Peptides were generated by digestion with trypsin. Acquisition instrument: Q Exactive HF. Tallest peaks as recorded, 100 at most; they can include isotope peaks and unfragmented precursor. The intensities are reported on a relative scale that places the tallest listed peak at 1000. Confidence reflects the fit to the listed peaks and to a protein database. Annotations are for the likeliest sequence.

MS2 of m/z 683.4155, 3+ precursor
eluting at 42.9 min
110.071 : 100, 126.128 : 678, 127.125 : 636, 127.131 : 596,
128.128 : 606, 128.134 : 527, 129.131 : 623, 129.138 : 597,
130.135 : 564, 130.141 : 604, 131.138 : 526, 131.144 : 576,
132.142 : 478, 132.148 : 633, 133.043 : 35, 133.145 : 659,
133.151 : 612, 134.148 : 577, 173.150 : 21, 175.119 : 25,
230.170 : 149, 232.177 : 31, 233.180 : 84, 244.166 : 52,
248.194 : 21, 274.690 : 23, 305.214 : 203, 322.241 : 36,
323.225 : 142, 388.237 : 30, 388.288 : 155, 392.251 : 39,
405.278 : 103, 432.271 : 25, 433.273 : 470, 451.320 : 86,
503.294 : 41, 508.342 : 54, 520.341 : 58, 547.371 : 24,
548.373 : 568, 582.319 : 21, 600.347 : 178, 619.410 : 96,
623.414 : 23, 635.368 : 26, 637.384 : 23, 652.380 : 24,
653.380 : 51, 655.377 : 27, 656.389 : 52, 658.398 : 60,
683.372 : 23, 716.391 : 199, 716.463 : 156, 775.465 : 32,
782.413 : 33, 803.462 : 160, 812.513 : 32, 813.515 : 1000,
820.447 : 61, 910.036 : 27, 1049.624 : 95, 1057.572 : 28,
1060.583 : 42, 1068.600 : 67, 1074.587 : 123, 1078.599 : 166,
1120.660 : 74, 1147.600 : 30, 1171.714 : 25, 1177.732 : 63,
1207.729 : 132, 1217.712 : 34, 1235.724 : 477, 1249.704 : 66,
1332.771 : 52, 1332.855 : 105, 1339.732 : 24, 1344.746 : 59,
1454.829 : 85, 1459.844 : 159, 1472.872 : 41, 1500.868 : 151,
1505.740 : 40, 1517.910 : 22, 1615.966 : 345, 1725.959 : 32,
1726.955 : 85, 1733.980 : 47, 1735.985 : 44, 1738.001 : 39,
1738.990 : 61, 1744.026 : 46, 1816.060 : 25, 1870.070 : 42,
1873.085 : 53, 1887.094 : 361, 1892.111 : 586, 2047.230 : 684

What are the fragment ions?
451.32 -> y1; 548.37 -> y2; 274.69 -> y2²⁺; 619.41 -> y3; 716.46 -> y4; 813.52 -> y5; 623.41 -> y6²⁺; 1332.86 -> y7; 1615.97 -> y10; 433.27 -> b1; 716.39 -> b4; 1235.72 -> b6; 1332.77 -> b7; 1500.87 -> b9; 1217.71 -> b6-H2O; 405.28 -> a1; 1207.73 -> a6; 1472.87 -> a9; 520.34 -> internal SK[TMTpro]; 635.37 -> internal DSK[TMTpro]; 803.46 -> internal PADSK[TMTpro]; 305.21 -> whole tag; 126.13 -> reporter ion; 127.13 -> reporter ion; 127.13 -> reporter ion; 128.13 -> reporter ion; 128.13 -> reporter ion; 129.13 -> reporter ion; 129.14 -> reporter ion; 130.14 -> reporter ion; 130.14 -> reporter ion; 131.14 -> reporter ion; 131.14 -> reporter ion; 132.14 -> reporter ion; 132.15 -> reporter ion; 133.15 -> reporter ion; 133.15 -> reporter ion; 134.15 -> reporter ion

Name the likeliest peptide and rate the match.
[TMTpro]-QPADSK[TMTpro]PPAPK[TMTpro] (99%)

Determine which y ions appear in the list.
y1, y2, y3, y4, y5, y6, y7 and y10.

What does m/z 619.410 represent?
m/z 619.410 is due to y3, that is, the last 3 residues (APK), charge 1+.

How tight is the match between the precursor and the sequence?
Referenced to the computed m/z of 683.4155, the error is 0.0 ppm.

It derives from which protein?
Choline O-acetyltransferase (Chat, P32738), residues 618 to 628.